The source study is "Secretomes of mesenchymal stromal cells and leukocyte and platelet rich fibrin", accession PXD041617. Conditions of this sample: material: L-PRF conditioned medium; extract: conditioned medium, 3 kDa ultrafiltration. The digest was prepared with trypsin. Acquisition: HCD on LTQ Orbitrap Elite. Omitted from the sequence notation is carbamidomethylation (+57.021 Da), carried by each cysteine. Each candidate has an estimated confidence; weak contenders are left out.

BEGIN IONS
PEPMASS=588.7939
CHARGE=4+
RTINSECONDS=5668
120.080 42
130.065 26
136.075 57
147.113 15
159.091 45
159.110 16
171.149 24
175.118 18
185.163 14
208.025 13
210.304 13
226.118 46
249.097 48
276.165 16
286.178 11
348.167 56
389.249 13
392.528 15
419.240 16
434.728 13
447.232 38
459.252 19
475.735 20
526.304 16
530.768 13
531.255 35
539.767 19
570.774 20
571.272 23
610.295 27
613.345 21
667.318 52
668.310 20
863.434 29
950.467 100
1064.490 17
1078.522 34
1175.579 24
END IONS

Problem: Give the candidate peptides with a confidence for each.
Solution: (-17.03)-QHVVYGPWNLPQSSYSHLTR - 99%

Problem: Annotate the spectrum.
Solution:
136.075 → imm. Y
159.091 → imm. W
175.118 → y1
226.118 → internal-PQ
249.097 → b2
276.165 → y2
348.167 → b3
389.249 → y3
392.528 → y10^3
419.240 → a4
447.232 → b4
475.735 → b8^2
526.304 → y4
530.768 → y9-H2O^2
531.255 → y9-NH3^2
539.767 → y9^2
610.295 → b5
613.345 → y5
667.318 → b6
863.434 → y7
1064.490 → b9
1078.522 → y9
1175.579 → y10

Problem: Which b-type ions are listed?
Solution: b2, b3, b4, b5, b6, b8 and b9.